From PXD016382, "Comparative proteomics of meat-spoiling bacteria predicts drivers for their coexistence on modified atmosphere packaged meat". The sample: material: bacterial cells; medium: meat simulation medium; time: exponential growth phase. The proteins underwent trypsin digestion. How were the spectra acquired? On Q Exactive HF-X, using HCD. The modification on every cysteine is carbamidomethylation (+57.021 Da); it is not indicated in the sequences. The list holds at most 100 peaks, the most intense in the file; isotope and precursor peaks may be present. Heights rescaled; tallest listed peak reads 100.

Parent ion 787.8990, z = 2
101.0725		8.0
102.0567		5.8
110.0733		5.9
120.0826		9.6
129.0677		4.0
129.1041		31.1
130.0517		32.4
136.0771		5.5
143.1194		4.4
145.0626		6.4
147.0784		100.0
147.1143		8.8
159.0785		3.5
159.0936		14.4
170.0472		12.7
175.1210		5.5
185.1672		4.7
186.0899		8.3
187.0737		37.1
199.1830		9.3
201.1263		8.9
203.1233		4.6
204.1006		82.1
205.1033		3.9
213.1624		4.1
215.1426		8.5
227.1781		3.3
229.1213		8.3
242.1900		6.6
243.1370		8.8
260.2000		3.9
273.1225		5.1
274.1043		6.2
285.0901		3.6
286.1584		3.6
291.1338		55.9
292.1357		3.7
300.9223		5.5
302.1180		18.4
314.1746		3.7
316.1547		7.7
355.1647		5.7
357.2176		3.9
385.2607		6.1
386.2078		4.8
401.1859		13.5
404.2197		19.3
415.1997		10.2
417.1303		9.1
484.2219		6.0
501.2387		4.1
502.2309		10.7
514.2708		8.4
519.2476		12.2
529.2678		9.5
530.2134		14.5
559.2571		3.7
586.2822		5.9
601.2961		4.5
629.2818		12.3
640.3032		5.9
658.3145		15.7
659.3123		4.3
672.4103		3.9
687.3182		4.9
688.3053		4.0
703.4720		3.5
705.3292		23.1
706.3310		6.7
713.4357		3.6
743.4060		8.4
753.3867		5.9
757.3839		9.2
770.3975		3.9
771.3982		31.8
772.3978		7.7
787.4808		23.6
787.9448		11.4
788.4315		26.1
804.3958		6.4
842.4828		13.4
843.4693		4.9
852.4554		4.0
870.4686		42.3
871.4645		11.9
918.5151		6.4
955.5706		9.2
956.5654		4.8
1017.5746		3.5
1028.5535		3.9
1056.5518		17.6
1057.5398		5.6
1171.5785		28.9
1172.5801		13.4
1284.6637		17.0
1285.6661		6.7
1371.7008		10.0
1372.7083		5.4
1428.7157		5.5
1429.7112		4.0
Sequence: LKDGDEIVWDLSGQ 99%
Modifications: none | Error: +13.4 ppm | Matched intensity: 72% | Cleavages seen: 11 of 13 | Organism: Carnobacterium maltaromaticum | Observed mass: 1573.783 Da
Fragment annotation: y1 147.0784; y2 204.1006; y3 291.1338; b8 870.4686; y2-NH3 187.0737; y1-NH3 130.0517; b7 771.3982; b10 1171.5785; y6 705.3292; y4 404.2197; internal WD 302.1180; b9 1056.5518; b11 1284.6637; b6 658.3145; immonium W 159.0936; internal VWD 401.1859; b10 M+1 1172.5801; y5 519.2476; b8 M+1 871.4645; internal WDL 415.1997; b12 1371.7008; b5 529.2678; internal DGDE 417.1303; internal LS 201.1263; internal EI 243.1370; internal EI-CO 215.1426; a7 743.4060; internal IVWD 514.2708; y2-H2O 186.0899; internal DL 229.1213; immonium Q 101.0725; b7 M+1 772.3978; internal DLS 316.1547; y6 M+1 706.3310; b11 M+1 1285.6661; b2 242.1900; y7 804.3958; internal SG 145.0626; y3-NH3 274.1043; b7-H2O 753.3867; b6-H2O 640.3032; immonium E 102.0567; b13 1428.7157; b12 M+1 1372.7083; y3-H2O 273.1225; y6-H2O 687.3182; y4-H2O 386.2078; internal IV-CO 185.1672; b6 M+1 659.3123; internal IV 213.1624; y5-H2O 501.2387; b13 M+1 1429.7112; b8-H2O 852.4554; y1-H2O 129.0677; y6-NH3 688.3053; y2 M+1 205.1033; a9 1028.5535; b3 357.2176; y3 M+1 292.1357; internal VW 286.1584